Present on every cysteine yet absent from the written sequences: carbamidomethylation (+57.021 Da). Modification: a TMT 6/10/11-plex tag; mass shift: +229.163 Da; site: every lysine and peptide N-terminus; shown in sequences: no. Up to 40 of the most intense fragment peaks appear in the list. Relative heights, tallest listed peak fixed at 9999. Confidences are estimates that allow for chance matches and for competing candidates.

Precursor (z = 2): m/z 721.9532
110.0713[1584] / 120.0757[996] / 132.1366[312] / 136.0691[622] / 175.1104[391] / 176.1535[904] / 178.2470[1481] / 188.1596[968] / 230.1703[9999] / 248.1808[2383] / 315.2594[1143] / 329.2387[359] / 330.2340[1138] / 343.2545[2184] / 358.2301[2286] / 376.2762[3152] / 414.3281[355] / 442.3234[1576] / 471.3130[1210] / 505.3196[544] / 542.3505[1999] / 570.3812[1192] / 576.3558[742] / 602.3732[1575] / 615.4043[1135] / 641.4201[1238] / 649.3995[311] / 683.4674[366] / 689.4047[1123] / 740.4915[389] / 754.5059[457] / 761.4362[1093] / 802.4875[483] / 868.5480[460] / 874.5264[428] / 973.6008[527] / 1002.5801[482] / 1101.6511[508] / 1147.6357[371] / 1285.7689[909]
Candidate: QLAVISPEK
Certainty: very strong, 99%
Modifications: only the fixed ones | Monoisotopic mass: 1441.8910 Da | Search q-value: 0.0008 | Protein match: Zinc finger RNA-binding protein (ZFR, Q96KR1) | Location: 831-839 | Measured neutral mass: 1441.892 Da | Residues whose order the peaks leave open: none
Ion assignments:
110.0713[1584] unassigned / 120.0757[996] unassigned / 132.1366[312] unassigned / 136.0691[622] unassigned / 175.1104[391] unassigned / 176.1535[904] unassigned / 178.2470[1481] unassigned / 188.1596[968] unassigned / 230.1703[9999] cleaved tag / 248.1808[2383] unassigned / 315.2594[1143] unassigned / 329.2387[359] unassigned / 330.2340[1138] a1 / 343.2545[2184] unassigned / 358.2301[2286] b1 / 376.2762[3152] y1 / 414.3281[355] unassigned / 442.3234[1576] unassigned / 471.3130[1210] b2 / 505.3196[544] y2 / 542.3505[1999] b3 / 570.3812[1192] unassigned / 576.3558[742] unassigned / 602.3732[1575] y3 / 615.4043[1135] unassigned / 641.4201[1238] b4 / 649.3995[311] unassigned / 683.4674[366] unassigned / 689.4047[1123] y4 / 740.4915[389] unassigned / 754.5059[457] b5 / 761.4362[1093] unassigned / 802.4875[483] y5 / 868.5480[460] unassigned / 874.5264[428] unassigned / 973.6008[527] unassigned / 1002.5801[482] unassigned / 1101.6511[508] unassigned / 1147.6357[371] unassigned / 1285.7689[909] unassigned

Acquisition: Taxonomy: Homo sapiens. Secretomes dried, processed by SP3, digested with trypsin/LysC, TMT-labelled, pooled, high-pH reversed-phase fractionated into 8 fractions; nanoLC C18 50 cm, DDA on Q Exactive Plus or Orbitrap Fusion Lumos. Sample conditions: material: secretome (cell culture supernatant). Peptides were produced with trypsin as the protease.